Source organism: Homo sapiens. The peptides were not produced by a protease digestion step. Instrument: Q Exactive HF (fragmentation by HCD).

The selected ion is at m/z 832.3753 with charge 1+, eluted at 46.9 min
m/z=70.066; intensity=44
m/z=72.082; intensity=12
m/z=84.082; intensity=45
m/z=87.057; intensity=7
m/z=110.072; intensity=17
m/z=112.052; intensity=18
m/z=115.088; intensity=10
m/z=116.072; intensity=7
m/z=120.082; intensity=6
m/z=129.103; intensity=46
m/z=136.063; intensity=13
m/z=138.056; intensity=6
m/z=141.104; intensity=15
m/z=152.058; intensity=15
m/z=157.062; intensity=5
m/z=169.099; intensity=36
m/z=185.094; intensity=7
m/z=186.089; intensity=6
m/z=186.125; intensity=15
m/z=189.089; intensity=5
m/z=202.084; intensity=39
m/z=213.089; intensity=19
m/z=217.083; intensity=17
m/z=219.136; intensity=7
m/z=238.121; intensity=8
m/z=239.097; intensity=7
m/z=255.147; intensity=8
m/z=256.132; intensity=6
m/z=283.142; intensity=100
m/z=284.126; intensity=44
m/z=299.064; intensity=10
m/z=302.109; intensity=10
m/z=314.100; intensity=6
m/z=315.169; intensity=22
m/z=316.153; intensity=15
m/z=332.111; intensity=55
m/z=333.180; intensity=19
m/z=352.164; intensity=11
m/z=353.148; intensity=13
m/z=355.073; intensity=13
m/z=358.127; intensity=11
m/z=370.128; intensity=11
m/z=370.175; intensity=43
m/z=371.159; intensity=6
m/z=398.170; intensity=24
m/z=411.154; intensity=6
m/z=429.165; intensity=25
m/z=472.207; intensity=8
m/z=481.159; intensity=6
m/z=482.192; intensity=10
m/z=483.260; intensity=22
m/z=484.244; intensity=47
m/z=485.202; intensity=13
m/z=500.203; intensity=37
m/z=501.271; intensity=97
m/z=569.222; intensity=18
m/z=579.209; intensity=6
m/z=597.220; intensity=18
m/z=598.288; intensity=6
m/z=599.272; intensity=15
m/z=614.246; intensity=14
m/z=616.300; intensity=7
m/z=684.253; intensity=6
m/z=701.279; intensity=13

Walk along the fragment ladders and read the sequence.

With a charge of 1+, the precursor at m/z 832.3753 amounts to 831.368 Da as a neutral molecule.

Stepping through the y ions from the C-terminus, beginning from water plus a proton (19.018):
y2 219.136: +200.118 = possibly L/I + S, or T + V (order not shown)
y3 333.180: +114.044 = N
y5 501.271: +168.091 = possibly A + P (order not shown)
y6 616.300: +115.029 = D
Final y -> MH+: 216.08 = possibly C + L/I, or D + T, or E + S (order not shown)

From the N-terminus, the b series, with one proton (1.007) as its origin:
b2 217.083: +216.076 = possibly C + L/I, or D + T, or E + S (order not shown)
b3 332.111: +115.028 = D
b4 429.165: +97.054 = P
b5 500.203: +71.038 = A
b6 614.246: +114.043 = N
b7 701.279: +87.033 = S
MH+ less water exceeds the last b ion by 113.09, corresponding to L/I

Result: <216.076>DPANSL, incomplete where a mass is shown. L is written for L/I.

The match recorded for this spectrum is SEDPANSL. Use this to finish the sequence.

SE accounts for the 216.076 gap (calc. 216.075).
Calculated mass 831.361 Da; observed 831.368 Da.

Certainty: high, 99%
Labelled peaks:
219.136 y2
333.180 y3
501.271 y5
616.300 y6
217.083 b2
332.111 b3
429.165 b4
500.203 b5
614.246 b6
701.279 b7
315.169 y3-H2O
483.260 y5-H2O
484.244 y5-NH3
598.288 y6-H2O
599.272 y6-NH3
411.154 b4-H2O
482.192 b5-H2O
597.220 b6-NH3
684.253 b7-NH3
189.089 a2
472.207 a5
283.142 internal-PAN
284.126 internal-DPA
370.175 internal-PANS
398.170 internal-DPAN
70.066 imm P
87.057 imm N